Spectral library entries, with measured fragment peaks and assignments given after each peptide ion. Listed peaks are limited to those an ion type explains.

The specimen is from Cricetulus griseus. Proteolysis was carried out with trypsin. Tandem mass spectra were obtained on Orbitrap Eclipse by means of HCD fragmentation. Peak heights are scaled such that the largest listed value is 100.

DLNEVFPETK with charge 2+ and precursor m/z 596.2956
129.102 18 y1-H2O
130.086 11 y1-NH3
147.113 19 y1
201.123 100 a2
229.118 10 b2
248.160 8 y2
343.159 11 b3
456.241 7 y4-H2O
472.203 6 b4
474.255 40 y4
621.321 28 y5
720.396 15 y6
849.428 12 y7
963.473 13 y8
Match probability: 0.99

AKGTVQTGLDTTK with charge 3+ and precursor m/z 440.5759
147.112 71 y1
200.138 17 b2
240.135 30 b3-NH3
248.159 21 y2
257.161 12 b3
293.173 14 b6++
349.206 34 y3
358.207 22 b4
359.187 15 y7-H2O++
368.196 12 y7++
423.214 25 y8-H2O++
434.567 17 parent-H2O+++
446.225 13 y4-H2O
457.278 40 b5
464.235 73 y4
577.314 41 y5
585.341 13 b6
634.340 100 y6
735.382 98 y7
846.422 24 y8-NH3
Match probability: 0.99